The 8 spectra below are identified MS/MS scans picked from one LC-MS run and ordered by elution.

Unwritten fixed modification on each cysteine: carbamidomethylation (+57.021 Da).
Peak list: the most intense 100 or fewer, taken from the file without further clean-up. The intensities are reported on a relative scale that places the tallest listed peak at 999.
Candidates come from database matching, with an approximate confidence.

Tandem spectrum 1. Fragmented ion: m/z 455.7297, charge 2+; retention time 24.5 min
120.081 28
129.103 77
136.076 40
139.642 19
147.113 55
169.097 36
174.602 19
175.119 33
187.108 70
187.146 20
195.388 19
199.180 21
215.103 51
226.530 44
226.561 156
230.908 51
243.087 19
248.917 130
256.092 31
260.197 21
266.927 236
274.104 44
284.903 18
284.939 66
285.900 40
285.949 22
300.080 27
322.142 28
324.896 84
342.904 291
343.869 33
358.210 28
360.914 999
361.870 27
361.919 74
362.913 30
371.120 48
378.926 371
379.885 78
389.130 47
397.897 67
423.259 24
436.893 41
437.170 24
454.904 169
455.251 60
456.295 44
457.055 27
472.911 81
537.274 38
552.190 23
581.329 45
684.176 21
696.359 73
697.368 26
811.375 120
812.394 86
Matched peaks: 147.113 y1, 260.197 y2, 423.259 y3, 581.329 y5, 696.359 y6, 811.375 y7, 215.103 b2, 129.103 y1-H2O, 187.108 a2, 136.076 imm Y, 697.368 y6 isotope
First choice: VDDSAYIK, probability 0.90
PTMs: none
Precursor mass error: +0.5 ppm
Bond coverage: 6 of 7
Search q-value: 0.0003
Measured neutral mass: 909.445 Da

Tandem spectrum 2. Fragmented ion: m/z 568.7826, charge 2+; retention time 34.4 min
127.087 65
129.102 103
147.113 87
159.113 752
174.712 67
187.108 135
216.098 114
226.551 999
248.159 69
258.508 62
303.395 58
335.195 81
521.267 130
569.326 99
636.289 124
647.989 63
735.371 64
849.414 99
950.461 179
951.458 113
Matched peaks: 147.113 y1, 248.159 y2, 335.195 y3, 521.267 y4, 735.371 y6, 849.414 y7, 950.461 y8, 187.108 b2, 129.102 y1-H2O, 159.113 a2, 216.098 int TN, 951.458 y8 isotope
First choice: SVTNVDWSTK, probability 0.99
PTMs: none
Precursor mass error: -0.3 ppm
Bond coverage: 7 of 9
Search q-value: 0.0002
Measured neutral mass: 1135.551 Da

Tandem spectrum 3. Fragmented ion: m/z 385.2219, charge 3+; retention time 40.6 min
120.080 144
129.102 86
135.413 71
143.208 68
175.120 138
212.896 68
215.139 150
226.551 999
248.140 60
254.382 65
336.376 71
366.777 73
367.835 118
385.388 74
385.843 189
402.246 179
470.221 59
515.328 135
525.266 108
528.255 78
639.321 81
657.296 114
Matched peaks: 175.120 y1, 402.246 y3, 515.328 y4, 215.139 b2, 639.321 b6
First choice: TLHGVMLNIR, probability 0.90
PTMs: none
Precursor mass error: +0.1 ppm
Bond coverage: 4 of 9
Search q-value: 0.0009
Measured neutral mass: 1152.644 Da

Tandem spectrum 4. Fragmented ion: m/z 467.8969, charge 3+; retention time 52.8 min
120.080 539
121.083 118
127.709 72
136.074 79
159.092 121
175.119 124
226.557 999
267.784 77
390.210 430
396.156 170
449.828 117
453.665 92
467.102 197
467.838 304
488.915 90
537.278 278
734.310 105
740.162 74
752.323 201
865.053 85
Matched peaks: 175.119 y1, 390.210 y4, 537.278 y5, 396.156 b3, 752.323 b6, 734.310 b6-H2O, 120.080 imm F, 121.083 imm F isotope
First choice: EEHLQDLFGSAR, probability 0.90
PTMs: none
Precursor mass error: +0.3 ppm
Bond coverage: 5 of 11
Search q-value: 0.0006
Measured neutral mass: 1400.669 Da

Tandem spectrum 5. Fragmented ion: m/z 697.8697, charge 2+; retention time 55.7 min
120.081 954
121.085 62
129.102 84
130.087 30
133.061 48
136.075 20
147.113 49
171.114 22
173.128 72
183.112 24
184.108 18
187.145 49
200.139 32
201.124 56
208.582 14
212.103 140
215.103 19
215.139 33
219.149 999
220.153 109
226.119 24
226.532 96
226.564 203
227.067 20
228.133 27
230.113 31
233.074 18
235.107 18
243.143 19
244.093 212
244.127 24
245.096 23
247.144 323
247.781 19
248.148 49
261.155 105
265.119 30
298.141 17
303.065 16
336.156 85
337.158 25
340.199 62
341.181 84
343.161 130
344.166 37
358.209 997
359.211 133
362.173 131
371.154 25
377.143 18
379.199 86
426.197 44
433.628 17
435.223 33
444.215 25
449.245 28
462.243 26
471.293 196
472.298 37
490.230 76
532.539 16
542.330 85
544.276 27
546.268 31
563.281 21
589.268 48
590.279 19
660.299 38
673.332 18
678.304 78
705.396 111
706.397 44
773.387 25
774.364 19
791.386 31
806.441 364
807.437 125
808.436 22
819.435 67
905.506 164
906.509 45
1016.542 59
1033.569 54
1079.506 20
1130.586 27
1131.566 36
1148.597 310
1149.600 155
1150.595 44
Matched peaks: 147.113 y1, 261.155 y2, 358.209 y3, 471.293 y4, 542.330 y5, 705.396 y6, 806.441 y7, 905.506 y8, 1033.569 y9, 1148.597 y10, 247.144 b2, 362.173 b3, 490.230 b4, 129.102 y1-H2O, 130.087 y1-NH3, 243.143 y2-H2O, 244.127 y2-NH3, 340.199 y3-H2O, 341.181 y3-NH3, 1016.542 y9-NH3, 1130.586 y10-H2O, 1131.566 y10-NH3, 219.149 a2, 173.128 int VT-CO, 183.112 int VT-H2O, 184.108 int PN-CO, 200.139 int QV-CO, 201.124 int VT, 212.103 int PN, 215.103 int VD, 228.133 int QV, 235.107 int YA, 244.093 int DQ, 265.119 int TY, 336.156 int TYA, 343.161 int VDQ, 435.223 int VTYA, 120.081 imm F, 136.075 imm Y, 121.085 imm F isotope, 220.153 a2 isotope, 245.096 int DQ isotope, 248.148 b2 isotope, 337.158 int TYA isotope, 344.166 int VDQ isotope, 359.211 y3 isotope, 472.298 y4 isotope, 706.397 y6 isotope, 807.437 y7 isotope, 808.436 y7 2nd isotope, 906.509 y8 isotope, 1149.600 y10 isotope, 1150.595 y10 2nd isotope
First choice: FVDQVTYALPNK, probability 0.99
PTMs: none
Precursor mass error: +0.5 ppm
Bond coverage: 10 of 11
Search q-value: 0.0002
Measured neutral mass: 1393.725 Da

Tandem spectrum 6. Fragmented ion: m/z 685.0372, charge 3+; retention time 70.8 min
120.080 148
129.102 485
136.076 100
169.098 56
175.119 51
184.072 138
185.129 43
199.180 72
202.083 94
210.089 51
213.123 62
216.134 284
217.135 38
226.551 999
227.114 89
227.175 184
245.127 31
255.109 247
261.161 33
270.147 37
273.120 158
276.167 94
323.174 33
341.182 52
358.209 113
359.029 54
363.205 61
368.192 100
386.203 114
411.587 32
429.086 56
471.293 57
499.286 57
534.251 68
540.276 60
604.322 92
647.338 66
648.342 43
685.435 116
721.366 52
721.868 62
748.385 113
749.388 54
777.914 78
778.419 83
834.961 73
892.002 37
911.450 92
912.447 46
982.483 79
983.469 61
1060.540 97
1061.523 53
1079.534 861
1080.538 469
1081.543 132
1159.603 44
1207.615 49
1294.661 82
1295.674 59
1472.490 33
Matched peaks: 175.119 y1, 276.167 y2, 534.251 y4, 647.338 y5, 748.385 y6, 911.450 y7, 982.483 y8, 1079.534 y9, 540.276 y9^2, 1207.615 y10, 604.322 y10^2, 1294.661 y11, 721.366 y12^2, 777.914 y13^2, 202.083 b3, 273.120 b4, 386.203 b5, 499.286 b6, 1061.523 y9-H2O, 184.072 b3-H2O, 255.109 b4-H2O, 368.192 b5-H2O, 245.127 a4, 358.209 a5, 471.293 a6, 169.098 int PA, 185.129 int AI, 199.180 int IL-CO, 216.134 int SK, 227.175 int IL, 261.161 int LF, 363.205 int FSK, 120.080 imm F, 136.076 imm Y, 648.342 y5 isotope, 721.868 y12^2 isotope, 749.388 y6 isotope, 778.419 y13^2 isotope, 912.447 y7 isotope, 1080.538 y9 isotope, 1081.543 y9 2nd isotope, 1295.674 y11 isotope
First choice: GGSAILLFSKPAYTIEETR, probability 0.99
PTMs: none
Precursor mass error: +0.3 ppm
Bond coverage: 15 of 18
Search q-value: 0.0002
Measured neutral mass: 2052.090 Da

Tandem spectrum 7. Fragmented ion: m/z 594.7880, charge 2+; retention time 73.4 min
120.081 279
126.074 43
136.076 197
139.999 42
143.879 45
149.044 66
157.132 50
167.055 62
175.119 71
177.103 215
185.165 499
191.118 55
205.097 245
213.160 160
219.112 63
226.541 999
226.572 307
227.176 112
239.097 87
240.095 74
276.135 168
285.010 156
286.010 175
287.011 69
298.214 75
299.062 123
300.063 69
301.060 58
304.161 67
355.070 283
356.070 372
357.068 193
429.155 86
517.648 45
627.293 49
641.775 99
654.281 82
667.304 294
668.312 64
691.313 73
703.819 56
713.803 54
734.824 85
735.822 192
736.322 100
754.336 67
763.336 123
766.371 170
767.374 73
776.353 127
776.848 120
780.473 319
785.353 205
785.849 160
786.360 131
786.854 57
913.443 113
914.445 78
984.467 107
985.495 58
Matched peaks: 175.119 y1, 304.161 y2, 667.304 y5, 766.371 y6, 913.443 y7, 984.467 y8, 205.097 b2, 276.135 b3, 177.103 a2, 120.081 imm F, 668.312 y5 isotope, 767.374 y6 isotope, 914.445 y7 isotope
First choice: GFAFVSFEER, probability 0.99
PTMs: none
Precursor mass error: +0.3 ppm
Bond coverage: 6 of 9
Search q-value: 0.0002
Measured neutral mass: 1187.561 Da

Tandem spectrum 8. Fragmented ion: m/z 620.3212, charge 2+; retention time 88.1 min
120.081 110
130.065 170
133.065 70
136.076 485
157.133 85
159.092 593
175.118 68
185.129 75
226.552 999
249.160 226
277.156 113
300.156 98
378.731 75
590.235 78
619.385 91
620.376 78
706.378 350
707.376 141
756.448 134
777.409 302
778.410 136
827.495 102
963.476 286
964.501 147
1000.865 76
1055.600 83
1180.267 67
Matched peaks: 175.118 y1, 706.378 y6, 777.409 y7, 963.476 y8, 277.156 b2, 249.160 a2, 120.081 imm F, 136.076 imm Y, 159.092 imm W, 707.376 y6 isotope, 778.410 y7 isotope
First choice: YLWAGVMPFR, probability 0.90
PTMs: none
Precursor mass error: +0.7 ppm
Bond coverage: 4 of 9
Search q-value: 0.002
Measured neutral mass: 1238.628 Da

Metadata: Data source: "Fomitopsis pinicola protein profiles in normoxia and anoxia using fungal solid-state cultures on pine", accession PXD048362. The origin of the sample is Fomitopsis pinicola. Enzyme: trypsin. These spectra were measured on Orbitrap Exploris 480.